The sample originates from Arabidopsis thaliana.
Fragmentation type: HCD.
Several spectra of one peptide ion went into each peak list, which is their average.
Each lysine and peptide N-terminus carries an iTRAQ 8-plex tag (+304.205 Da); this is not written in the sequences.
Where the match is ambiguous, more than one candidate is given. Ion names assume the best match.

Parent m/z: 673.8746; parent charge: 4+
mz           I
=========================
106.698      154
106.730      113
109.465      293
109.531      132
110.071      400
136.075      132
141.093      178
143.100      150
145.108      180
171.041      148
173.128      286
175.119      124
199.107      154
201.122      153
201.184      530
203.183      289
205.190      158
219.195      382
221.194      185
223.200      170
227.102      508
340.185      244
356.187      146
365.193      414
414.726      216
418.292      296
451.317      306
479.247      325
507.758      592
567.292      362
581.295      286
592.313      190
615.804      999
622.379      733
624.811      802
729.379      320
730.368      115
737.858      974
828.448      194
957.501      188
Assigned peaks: [(110.071, "Imm-H"), (173.128, "VT-CO internal"), (199.107, "PE-CO internal"), (201.122, "VT internal"), (227.102, "PE internal"), (340.185, "PEL internal"), (356.187, "b(4)-H2O^2+"), (365.193, "b(4)^2+"), (414.726, "b(5)^2+"), (451.317, "y(1)"), (479.247, "b(6)^2+"), (507.758, "b(7)^2+"), (581.295, "b(8)^2+"), (615.804, "b(9)-H2O^2+"), (622.379, "y(4)"), (624.811, "b(9)^2+"), (729.379, "b(4)"), (737.858, "b(11)^2+"), (828.448, "b(5)"), (957.501, "b(6)")]
Sequence: EASHVEGFSPELALVTVGGGK, firm
PTMs: only the fixed ones; Chemical formula: C106[13C]14H194N30[15N]2O37; Monoisotopic mass: 2691.4693 Da; Explained intensity: 66%; Organism: Arabidopsis thaliana; Residues whose order the peaks leave open: E1-H4, P10-E11, L12-V17